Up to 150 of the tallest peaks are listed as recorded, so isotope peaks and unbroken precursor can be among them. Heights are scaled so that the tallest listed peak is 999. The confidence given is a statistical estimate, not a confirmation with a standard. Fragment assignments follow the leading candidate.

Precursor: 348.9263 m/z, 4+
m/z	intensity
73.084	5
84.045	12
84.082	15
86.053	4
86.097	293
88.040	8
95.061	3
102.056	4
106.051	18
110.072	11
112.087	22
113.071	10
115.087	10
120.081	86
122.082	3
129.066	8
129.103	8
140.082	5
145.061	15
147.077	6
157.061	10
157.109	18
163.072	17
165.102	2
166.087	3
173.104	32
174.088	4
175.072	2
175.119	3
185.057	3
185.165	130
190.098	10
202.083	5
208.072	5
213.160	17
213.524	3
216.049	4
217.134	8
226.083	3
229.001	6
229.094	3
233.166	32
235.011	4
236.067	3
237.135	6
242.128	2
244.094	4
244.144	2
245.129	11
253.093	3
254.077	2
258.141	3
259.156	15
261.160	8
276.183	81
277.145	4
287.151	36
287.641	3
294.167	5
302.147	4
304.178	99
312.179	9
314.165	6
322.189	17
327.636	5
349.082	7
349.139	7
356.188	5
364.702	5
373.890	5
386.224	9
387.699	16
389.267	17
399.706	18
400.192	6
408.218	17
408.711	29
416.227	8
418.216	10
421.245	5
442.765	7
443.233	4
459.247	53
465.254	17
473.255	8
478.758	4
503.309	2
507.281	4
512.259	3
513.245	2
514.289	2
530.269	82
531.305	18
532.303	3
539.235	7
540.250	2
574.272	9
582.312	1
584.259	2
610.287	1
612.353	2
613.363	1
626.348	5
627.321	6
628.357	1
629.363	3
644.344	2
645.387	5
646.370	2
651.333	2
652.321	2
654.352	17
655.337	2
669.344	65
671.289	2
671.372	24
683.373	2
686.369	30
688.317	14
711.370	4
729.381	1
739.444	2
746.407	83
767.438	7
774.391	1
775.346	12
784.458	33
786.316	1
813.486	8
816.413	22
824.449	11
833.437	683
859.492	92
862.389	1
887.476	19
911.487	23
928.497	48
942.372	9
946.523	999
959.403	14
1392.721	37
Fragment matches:
166.087: y1
322.189: y2
459.247: y3
574.272: y4
287.641: y4^2
688.317: y5
775.346: y6
862.389: y7
304.178: b2
531.305: b4
671.289: y5-17
959.403: y8-17
287.151: b2-17
276.183: a2
389.267: a3
503.309: a4
86.097: L/I immonium
88.040: D immonium
110.072: H immonium
112.087: R-17 immonium
120.081: F immonium
532.303: b4 M+1
Best candidate: RFLNSSNDHRF
Conf.: near certain
Calculated monoisotopic mass: 1391.6694 Da; Backbone bonds with an ion: 8 of 10; Source protein: Activating signal cointegrator 1 complex subunit 3 (ASCC3, Q8N3C0); Residues: 293-303; Residues the ladder does not order: R1-F2, L3-N4

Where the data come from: Biological source: Homo sapiens. Recorded for this sample: extract: MHC class I immunoprecipitated peptides. Protease: none. Spectrometer: orbitrap.